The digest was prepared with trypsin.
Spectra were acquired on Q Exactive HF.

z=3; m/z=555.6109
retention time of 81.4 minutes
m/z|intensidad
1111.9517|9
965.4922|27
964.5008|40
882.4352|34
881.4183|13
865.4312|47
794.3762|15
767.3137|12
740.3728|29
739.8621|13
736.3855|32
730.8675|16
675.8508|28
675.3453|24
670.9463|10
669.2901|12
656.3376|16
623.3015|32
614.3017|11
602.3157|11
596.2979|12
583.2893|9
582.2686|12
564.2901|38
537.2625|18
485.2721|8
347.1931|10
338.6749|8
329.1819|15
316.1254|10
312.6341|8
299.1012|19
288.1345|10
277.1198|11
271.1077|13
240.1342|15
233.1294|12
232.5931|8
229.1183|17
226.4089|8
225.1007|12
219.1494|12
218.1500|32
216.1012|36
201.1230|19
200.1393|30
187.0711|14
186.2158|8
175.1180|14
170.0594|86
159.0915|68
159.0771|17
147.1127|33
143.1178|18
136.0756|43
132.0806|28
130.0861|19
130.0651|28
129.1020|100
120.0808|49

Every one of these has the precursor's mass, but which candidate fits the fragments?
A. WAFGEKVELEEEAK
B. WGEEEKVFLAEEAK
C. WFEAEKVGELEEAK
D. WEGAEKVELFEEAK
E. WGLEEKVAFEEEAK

The answer is D.

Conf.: very strong, 99%
What each peak is:
y1: 147.11
y2: 218.15
y3: 347.19
y5: 623.30
y6: 736.39
y7: 865.43
y8: 964.50
y12++: 675.35
y13++: 739.86
b2: 316.13
y1-H2O: 129.10
y1-NH3: 130.09
y2-H2O: 200.14
y2-NH3: 201.12
y3-H2O: 329.18
y10-H2O++: 602.32
y13-H2O++: 730.87
a2: 288.13
F immonium: 120.08
W immonium: 159.09
y12++ M+1: 675.85